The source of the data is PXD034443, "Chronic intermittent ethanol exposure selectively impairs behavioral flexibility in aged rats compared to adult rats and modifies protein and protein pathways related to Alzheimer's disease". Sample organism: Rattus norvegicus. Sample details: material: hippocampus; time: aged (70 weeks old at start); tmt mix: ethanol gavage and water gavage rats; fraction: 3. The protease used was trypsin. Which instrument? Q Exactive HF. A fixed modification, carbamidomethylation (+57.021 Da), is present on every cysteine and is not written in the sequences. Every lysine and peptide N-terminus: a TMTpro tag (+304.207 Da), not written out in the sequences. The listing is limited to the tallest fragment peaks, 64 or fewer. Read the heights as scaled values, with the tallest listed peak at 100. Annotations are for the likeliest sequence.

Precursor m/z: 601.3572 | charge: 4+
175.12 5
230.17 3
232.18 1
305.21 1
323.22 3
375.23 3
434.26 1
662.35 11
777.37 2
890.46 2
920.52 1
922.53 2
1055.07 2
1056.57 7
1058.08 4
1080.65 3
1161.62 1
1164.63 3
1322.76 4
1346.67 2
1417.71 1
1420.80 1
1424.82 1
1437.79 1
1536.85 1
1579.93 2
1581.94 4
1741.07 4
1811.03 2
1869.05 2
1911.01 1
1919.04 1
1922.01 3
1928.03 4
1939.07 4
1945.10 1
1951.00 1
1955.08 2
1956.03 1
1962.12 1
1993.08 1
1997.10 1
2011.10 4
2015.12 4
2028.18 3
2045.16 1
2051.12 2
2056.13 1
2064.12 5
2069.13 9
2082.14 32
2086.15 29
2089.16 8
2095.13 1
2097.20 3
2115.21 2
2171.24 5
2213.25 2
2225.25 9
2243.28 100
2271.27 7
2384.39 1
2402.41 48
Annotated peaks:
* 175.12 = y1 +R
* 375.23 = y3 +SL
* 662.35 = y6 +ASE
* 777.37 = y7 +D
* 890.46 = y8 +L
* 1322.76 = y9 +K
* 1437.79 = y10 +D
* 1536.85 = y11 +V
* 434.26 = b1 +E
* 1080.65 = b4 +KVD
* 1741.07 = b7 +KLD
* 2028.18 = b10 +ASE
* 2115.21 = b11 +S
* 2097.20 = b11-H2O
* 2402.41 = parent
* 305.21 = tag ion
Leading candidate: EKVDKLDASESLR (prob. 90%)
Elemental formula: C86[13C]21H183N21[15N]6O33; Monoisotopic mass: 2401.3998 Da; Precursor error: -0.1 ppm; Matched intensity: 25%; Order taken from the database: A8-E10